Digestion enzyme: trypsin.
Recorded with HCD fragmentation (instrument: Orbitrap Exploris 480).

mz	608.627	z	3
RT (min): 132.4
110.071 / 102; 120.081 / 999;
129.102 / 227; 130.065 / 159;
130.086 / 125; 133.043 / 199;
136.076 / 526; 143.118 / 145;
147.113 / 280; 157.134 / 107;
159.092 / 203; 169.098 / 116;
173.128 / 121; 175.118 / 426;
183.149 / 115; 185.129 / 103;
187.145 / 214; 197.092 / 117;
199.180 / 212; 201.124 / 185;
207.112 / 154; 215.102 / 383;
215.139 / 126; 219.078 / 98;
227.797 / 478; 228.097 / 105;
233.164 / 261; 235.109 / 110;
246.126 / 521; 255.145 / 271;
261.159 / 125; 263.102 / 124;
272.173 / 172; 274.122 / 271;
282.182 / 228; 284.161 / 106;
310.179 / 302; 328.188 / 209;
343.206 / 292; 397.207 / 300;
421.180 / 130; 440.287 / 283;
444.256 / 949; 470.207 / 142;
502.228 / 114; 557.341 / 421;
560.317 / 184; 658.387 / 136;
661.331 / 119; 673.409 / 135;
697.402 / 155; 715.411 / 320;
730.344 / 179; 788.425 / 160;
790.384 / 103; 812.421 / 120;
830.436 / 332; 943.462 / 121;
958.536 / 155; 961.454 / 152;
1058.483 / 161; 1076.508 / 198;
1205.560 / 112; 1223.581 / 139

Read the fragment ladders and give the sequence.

Precursor m/z = 608.627, charge = 3+, neutral mass = 1822.859 Da.

y ladder from the C-terminus, baseline water + proton = 19.018:
y1 175.118: +156.100 = R
y2 272.173: +97.055 = P
y3 343.206: +71.033 = A
y4 444.256: +101.050 = T
y5 557.341: +113.085 = L/I
y6 658.387: +101.046 = T
y7 715.411: +57.024 = G
y8 830.436: +115.025 = D
y10 1076.508: +246.072 = a gap consistent with D + M
y11 1223.581: +147.073 = F
Last y ion to whole peptide (MH+): 600.29 = an unread stretch

From the N-terminus, the b series, with one proton (1.007) as its origin:
b2 215.102: +214.095 = a gap consistent with D + V
b3 328.188: +113.086 = L/I

Across the two ladders, b 328.188 to the complement of y 1223.581: 273.10 = a gap consistent with C(+57.02) + L/I, or S + W

These steps get as far as [214.095 Da]L[273.10 Da]F[246.072 Da]DGTLTAPR, leaving the gaps open. Leu and Ile weigh the same, so both are written L.

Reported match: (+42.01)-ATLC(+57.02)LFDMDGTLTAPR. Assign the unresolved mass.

- (+42.01)-AT: calculated 214.095, observed 214.095
- C(+57.02)L: calculated 273.115, observed 273.10
- DM: calculated 246.067, observed 246.072
Whole peptide: calculated 1822.859 Da, measured 1822.859.

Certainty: almost certain
Ion assignments:
175.118	y1
272.173	y2
343.206	y3
444.256	y4
557.341	y5
658.387	y6
715.411	y7
830.436	y8
1076.508	y10
1223.581	y11
215.102	b2
328.188	b3
255.145	y2-NH3
697.402	y7-H2O
812.421	y8-H2O
943.462	y9-H2O
1058.483	y10-H2O
1205.560	y11-H2O
197.092	b2-H2O
310.179	b3-H2O
470.207	b4-H2O
169.098	int. AP
187.145	int. TL-CO
215.139	int. TL
233.164	int. LF-CO
235.109	int. FD-CO
246.126	int. LC(+57.02)-CO
261.159	int. LF
263.102	int. FD
274.122	int. LC(+57.02)
120.081	F immonium
133.043	C(cam) immonium